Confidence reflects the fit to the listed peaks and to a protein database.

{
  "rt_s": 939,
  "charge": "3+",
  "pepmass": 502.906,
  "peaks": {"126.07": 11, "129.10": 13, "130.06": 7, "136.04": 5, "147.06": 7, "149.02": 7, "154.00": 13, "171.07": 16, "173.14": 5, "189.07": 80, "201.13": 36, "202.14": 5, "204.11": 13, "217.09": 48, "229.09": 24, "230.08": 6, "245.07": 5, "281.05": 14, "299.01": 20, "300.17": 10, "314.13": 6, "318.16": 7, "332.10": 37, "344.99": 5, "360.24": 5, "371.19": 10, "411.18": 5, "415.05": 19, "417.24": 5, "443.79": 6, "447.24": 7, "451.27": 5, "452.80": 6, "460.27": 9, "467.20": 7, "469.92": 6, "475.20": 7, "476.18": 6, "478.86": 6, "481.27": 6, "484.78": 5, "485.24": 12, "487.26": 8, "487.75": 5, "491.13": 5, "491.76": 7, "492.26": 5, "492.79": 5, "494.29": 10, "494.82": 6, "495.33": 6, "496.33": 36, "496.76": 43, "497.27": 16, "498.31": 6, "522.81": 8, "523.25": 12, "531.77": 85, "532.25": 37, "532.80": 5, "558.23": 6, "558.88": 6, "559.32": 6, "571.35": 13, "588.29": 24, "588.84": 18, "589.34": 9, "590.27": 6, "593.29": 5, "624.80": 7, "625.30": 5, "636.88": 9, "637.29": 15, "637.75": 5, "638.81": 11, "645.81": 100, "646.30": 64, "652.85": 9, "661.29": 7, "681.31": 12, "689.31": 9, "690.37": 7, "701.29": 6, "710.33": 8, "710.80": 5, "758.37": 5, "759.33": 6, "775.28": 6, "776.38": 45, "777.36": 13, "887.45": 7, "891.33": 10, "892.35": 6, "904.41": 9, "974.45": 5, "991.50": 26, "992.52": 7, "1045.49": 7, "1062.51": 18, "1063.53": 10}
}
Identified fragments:
y1: 147.06
y2: 204.11
y3: 318.16
y4: 447.24
y6: 689.31
y7: 776.38
y8: 904.41
y8++: 452.80
y9: 991.50
y9++: 496.33
y10: 1062.51
y10++: 531.77
y11++: 588.29
y12++: 645.81
y13++: 710.33
b2: 217.09
b3: 332.10
y1-H2O: 129.10
y9-H2O++: 487.26
y12-H2O++: 636.88
b3-H2O: 314.13
a2: 189.07
y7 isotope: 777.36
y9 isotope: 992.52
y10 isotope: 1063.53
Proposed sequence: SEDIASQSNKENGK, probability 99%
Elemental formula: C59H99N19O27 | Cleavages seen: 12 of 13 | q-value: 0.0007 | From protein: Zinc finger CCCH domain-containing protein 7A (ZC3H7A, Q8IWR0) | Protein positions: 829-842 | Observed mass: 1505.696 Da | Residues the ladder does not order: N9-K10

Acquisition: The sample is from Homo sapiens. Enzymatic digestion was performed using trypsin. Note that the data were acquired on Orbitrap Fusion Lumos with HCD fragmentation. Low-resolution MS/MS; allow 0.5 m/z on fragment masses.